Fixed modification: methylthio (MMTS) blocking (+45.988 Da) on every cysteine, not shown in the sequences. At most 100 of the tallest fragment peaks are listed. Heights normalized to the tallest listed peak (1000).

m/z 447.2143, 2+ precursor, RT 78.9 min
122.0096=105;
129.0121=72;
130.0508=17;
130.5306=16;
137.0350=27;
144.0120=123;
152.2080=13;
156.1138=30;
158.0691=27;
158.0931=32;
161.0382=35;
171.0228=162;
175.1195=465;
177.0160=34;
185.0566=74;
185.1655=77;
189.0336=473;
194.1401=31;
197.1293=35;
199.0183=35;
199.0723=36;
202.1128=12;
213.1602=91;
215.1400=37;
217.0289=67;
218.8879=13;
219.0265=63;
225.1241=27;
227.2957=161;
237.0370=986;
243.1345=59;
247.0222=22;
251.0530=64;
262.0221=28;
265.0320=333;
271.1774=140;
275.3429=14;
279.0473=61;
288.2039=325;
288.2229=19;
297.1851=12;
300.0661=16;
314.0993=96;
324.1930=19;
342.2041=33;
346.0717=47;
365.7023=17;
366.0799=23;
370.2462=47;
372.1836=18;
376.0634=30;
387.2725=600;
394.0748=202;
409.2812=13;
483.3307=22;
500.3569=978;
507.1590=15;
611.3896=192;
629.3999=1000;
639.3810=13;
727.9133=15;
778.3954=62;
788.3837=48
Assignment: DCELVIR (confidence 0.50); alternatively DCEIVIR (confidence 0.50)
Mass alone cannot separate the I and L versions.
Neutral mass: 892.414 Da
Ion assignments, assuming the first: y(1)-NH3 = 158.0931 | y(1) = 175.1195 | LV-CO internal = 185.1655 | LV internal = 213.1602 | EL-CO internal = 215.1400 | EL-H2O internal = 225.1241 | a(2) = 237.0370 | EL internal = 243.1345 | b(2)-H2O = 247.0222 | CE-CO internal = 251.0530 | b(2) = 265.0320 | y(2)-NH3 = 271.1774 | CE internal = 279.0473 | y(2) = 288.2039 | ELV-H2O internal = 324.1930 | ELV internal = 342.2041 | a(3) = 366.0799 | y(3)-NH3 = 370.2462 | b(3)-H2O = 376.0634 | y(3) = 387.2725 | b(3) = 394.0748 | y(4)-NH3 = 483.3307 | y(4) = 500.3569 | b(4) = 507.1590 | y(5)-H2O = 611.3896 | y(5) = 629.3999 | y(6) = 778.3954

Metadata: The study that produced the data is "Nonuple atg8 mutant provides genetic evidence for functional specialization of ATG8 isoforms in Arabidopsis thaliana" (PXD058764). Material from Arabidopsis thaliana was analysed. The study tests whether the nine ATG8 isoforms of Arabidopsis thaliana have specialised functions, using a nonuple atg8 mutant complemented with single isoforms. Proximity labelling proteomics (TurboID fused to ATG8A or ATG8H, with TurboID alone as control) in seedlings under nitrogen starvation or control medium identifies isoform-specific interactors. Conditions of this sample: strain: Col-0; material: seedlings, 7-day-old; extract: streptavidin pull-down of biotinylated proteins, on-bead trypsin digest. The proteins were cleaved with trypsin. Spectra were recorded on Orbitrap Exploris 480 using HCD fragmentation.